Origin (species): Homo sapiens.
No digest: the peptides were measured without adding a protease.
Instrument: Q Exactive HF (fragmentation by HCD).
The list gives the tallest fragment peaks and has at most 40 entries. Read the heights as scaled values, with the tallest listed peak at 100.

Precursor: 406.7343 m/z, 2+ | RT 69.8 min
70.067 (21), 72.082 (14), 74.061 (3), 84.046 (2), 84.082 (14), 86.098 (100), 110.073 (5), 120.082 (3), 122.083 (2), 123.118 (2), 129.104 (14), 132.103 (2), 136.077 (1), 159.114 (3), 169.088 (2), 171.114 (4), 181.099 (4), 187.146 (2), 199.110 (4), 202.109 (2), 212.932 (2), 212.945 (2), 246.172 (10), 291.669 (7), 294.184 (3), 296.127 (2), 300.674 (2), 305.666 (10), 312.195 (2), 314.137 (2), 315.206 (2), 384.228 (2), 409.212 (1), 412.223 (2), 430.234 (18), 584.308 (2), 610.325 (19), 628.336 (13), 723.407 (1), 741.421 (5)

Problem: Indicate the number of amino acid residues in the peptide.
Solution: 9 amino acid residues.

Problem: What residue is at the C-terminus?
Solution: Residue: valine (V).

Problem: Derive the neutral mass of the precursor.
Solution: By the relation M = (m/z − 1.00728) × 2, M is 811.454 Da.

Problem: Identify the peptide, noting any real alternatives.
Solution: ALGSTAPPV
Certainty: 98%

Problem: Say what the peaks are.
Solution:
312.20  y3
628.34  y7
741.42  y8
430.23  b5
294.18  y3-H2O
610.33  y7-H2O
723.41  y8-H2O
412.22  b5-H2O
171.11  internal LG
70.07  immonium P
72.08  immonium V
74.06  immonium T
86.10  immonium L/I

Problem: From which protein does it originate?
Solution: Mucin-1 (MUC1, P15941), residues 947 to 955.

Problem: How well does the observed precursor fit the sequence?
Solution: Expected m/z 406.7293; deviation +12.4 ppm.

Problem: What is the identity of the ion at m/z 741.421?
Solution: m/z 741.421 is assigned as y8, that is, the last 8 residues (LGSTAPPV), charge 1+.

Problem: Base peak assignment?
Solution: The peak at m/z 86.098 is the ion immonium L/I, which here means the immonium ion of leucine or isoleucine.